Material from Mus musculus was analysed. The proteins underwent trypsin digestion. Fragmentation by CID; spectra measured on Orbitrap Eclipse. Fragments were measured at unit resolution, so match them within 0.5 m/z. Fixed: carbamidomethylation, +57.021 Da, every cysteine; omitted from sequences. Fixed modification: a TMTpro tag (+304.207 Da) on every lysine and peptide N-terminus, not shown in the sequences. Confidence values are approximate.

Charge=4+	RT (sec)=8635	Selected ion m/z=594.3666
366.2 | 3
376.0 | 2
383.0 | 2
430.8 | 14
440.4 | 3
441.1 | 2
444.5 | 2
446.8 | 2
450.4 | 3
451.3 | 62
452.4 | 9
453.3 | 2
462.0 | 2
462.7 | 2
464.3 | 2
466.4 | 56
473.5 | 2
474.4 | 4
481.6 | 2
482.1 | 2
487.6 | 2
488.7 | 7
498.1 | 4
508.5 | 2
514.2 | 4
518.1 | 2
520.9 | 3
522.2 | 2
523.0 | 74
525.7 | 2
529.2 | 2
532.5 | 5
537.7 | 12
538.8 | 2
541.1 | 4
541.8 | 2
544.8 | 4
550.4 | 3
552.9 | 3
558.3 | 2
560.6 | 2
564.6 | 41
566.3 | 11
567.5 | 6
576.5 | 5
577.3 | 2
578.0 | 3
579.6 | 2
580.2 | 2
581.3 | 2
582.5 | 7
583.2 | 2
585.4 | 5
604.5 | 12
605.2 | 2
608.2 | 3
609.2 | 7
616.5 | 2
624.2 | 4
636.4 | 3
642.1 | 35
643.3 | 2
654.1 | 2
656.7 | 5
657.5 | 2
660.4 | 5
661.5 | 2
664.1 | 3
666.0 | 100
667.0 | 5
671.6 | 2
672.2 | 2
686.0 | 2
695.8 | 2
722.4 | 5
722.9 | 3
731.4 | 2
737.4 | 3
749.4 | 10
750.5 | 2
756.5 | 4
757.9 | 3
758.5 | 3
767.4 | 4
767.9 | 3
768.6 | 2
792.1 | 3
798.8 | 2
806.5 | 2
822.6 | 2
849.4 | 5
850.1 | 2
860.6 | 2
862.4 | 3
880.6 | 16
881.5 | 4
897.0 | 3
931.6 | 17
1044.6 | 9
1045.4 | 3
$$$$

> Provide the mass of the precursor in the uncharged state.
That works out to 2373.437 Da: (m/z − 1.00728) × 4.

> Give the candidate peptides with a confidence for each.
  IEIAEAIPAEGLVSILK | 99%

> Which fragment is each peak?
430.8 b5^2, 451.3 y1, 452.4 y1 isotope, 466.4 b6^2, 523.0 b7^2, 564.6 y2, 666.0 y10^2, 749.4 y12-18^2 or y12-17^2, 931.6 b6, 1044.6 b7, 1045.4 b7 isotope

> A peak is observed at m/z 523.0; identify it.
The ion at m/z 523.0 is b7^2, corresponding to the first 7 residues (IEIAEAI), charge 2+.

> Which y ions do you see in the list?
y1, y2 and y10.

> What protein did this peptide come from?
Consortin (Cnst, Q8CBC4), residues 594 to 610.

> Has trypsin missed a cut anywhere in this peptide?
Missed sites: 0.